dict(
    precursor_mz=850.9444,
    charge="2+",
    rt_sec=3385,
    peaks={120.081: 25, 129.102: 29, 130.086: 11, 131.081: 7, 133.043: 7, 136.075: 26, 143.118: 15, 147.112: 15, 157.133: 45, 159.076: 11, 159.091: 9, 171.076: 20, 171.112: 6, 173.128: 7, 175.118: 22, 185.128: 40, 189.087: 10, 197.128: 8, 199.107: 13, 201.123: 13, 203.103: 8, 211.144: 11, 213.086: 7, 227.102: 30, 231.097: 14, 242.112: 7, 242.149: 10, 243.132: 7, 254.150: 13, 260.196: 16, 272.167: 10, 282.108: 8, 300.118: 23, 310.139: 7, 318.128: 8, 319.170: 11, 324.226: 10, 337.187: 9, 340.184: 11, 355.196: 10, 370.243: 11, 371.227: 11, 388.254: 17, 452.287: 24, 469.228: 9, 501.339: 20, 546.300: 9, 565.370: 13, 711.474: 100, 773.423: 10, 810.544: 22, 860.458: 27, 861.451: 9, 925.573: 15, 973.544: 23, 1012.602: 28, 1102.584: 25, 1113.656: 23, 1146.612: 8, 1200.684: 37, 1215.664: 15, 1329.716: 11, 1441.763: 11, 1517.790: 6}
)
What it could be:
1. SATPELELSNLNIGSR [almost certain]
Modifications: none
Elemental formula: C71H121N21O27
Theoretical neutral mass: 1699.8741 Da
Mass error: +0.1 ppm
Explained intensity: 17%
Cleavages seen: 10 of 15
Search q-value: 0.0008
Protein match: phosphoenolpyruvate carboxylase (ptpepc2, F1SXA2)
Position in protein: 811-826
Precursor neutral mass: 1699.874 Da
What each peak is:
131.081 a2
159.076 b2
175.118 y1
242.112 b3-H2O
319.170 y3
546.300 y5
773.423 y7
860.458 y8
973.544 y9
1102.584 y10
1215.664 y11
1441.763 y13

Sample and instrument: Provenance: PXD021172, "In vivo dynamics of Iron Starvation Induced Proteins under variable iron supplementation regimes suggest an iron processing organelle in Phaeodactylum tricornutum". Sampled organism(s): Phaeodactylum tricornutum. Sample details: material: cells. Digestion: trypsin. The instrument in this experiment was Q Exactive Plus.